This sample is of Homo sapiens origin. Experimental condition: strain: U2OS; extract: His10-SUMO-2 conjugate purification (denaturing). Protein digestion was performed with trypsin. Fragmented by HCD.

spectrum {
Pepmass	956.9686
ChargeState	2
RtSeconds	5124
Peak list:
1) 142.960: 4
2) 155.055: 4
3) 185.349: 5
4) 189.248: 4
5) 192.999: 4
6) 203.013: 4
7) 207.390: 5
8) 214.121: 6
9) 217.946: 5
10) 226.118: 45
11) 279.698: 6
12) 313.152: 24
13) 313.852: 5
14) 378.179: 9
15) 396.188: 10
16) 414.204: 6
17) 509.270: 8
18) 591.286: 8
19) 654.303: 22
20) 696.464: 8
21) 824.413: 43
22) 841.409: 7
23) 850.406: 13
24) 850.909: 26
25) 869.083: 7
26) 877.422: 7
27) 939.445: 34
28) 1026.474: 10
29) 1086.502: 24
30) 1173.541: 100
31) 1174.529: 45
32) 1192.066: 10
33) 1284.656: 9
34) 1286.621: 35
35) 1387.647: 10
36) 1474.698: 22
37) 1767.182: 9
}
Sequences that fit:
1) [Carbamyl]-GLPQSTISFDGIYANMR [99%]
PTMs: carbamylation on the N-terminus | Elemental formula: C83H129N23O27S | Calculated mass: 1911.9149 Da | Error: +4.0 ppm | Bonds covered: 9 of 16 | Protein: Ataxin-2 (ATXN2, Q99700)
Peak identities: b2 214.121, int(PQ) 226.118, int(PQS) 313.152, y5 654.303, y7 824.413, y15-18^2+ 841.409, y15^2+ 850.406, y15^2+ isotope 850.909, y8 939.445, y9 1086.502, y10 1173.541, y11 1286.621, y12 1387.647, y13 1474.698